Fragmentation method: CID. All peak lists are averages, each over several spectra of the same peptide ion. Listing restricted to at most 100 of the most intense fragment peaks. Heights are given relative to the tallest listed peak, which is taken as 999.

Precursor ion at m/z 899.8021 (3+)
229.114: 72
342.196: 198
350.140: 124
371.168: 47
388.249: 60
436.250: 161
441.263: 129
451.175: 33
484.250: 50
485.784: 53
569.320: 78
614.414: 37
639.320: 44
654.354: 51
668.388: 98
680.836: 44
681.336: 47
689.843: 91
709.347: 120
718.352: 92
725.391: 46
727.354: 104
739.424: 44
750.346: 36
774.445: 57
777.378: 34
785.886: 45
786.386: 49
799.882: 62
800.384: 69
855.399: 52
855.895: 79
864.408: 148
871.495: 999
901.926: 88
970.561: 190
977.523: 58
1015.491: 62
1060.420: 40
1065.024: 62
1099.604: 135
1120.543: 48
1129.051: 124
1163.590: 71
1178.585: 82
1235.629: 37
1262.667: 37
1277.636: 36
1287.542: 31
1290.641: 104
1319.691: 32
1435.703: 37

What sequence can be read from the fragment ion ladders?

Since the precursor at m/z 899.8021 has charge 3+, its neutral mass is 2696.384 Da.

The y series is read from the C-terminus and starts from water plus a proton (19.018):
y 388.249: +369.231 = an unresolved gap
y 614.414: +226.165 = perhaps L/I + L/I
y 774.445: +160.031 = a gap, perhaps C + G
y 871.495: +97.050 = P
y 970.561: +99.066 = V
y 1099.604: +129.043 = E
y 1262.667: +163.063 = Y
y 1319.691: +57.024 = G
What is left from the last y ion to MH+: 1377.70 = an unresolved gap

b series, reading in from the N-terminus, initial value a proton (1.007):
b2 229.114: +228.107 = a gap, perhaps D + L/I, or E + V, or M + P
b3 342.196: +113.082 = L/I
b4 441.263: +99.067 = V
b5 569.320: +128.057 = Q
b6 668.388: +99.068 = V
b7 739.424: +71.036 = A
b9 977.523: +238.099 = a gap, perhaps H + T
b 1163.590: +186.067 = a gap, perhaps W, or A + D, or E + G
b 1277.636: +114.046 = N
b 1435.703: +158.067 = a gap, perhaps A + S, or G + T

b 1277.636 plus y 1319.691 differs from the neutral mass plus two protons by 101.07 = T

The steps fix <228.107>LVQVA<238.099><186.067>NTGYEVP<160.031><226.165><369.231>, where a mass stands for residues that they leave open. Read L as L or I.

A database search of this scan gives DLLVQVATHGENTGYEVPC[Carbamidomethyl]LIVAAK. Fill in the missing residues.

- DL: calculated 228.111, observed 228.107
- TH: calculated 238.107, observed 238.099
- GE: calculated 186.064, observed 186.067
- C[Carbamidomethyl]: calculated 160.031, observed 160.031
- LI: calculated 226.168, observed 226.165
- VAAK: calculated 369.238, observed 369.231
Calculated mass 2696.384 Da; observed 2696.384 Da.

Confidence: 0.99
Ion assignments: y8+ at 871.495, b3+ at 342.196, y9+ at 970.561, y8++ at 436.250, b16++ at 864.408, y10+ at 1099.604, b4+ at 441.263, y21++ at 1129.051, b14-H2O++ at 709.347, b6+ at 668.388, b14++ at 718.352, b13++ at 689.843, y22++ at 1178.585, b16-NH3++ at 855.895, b5+ at 569.320, b2+ at 229.114, b11+ at 1163.590, b15++ 13C at 800.384, y20++ at 1065.024, b15++ at 799.882, y19++ at 1015.491, y4+ at 388.249, b9+ at 977.523, y7+ at 774.445, y9++ at 485.784, b16-H2O++ at 855.399, internal PC[Carbamidomethyl]LIVA at 654.354, internal PC[Carbamidomethyl]LI at 484.250, y21-NH3++ at 1120.543, internal PC[Carbamidomethyl]L at 371.168, b13-NH3++ at 681.336, b7+ at 739.424, b13-H2O++ at 680.836, b12++ at 639.320, b14+ at 1435.703, y6+ at 614.414, y11+ at 1262.667, b12+ at 1277.636, internal TGYE at 451.175, y12+ at 1319.691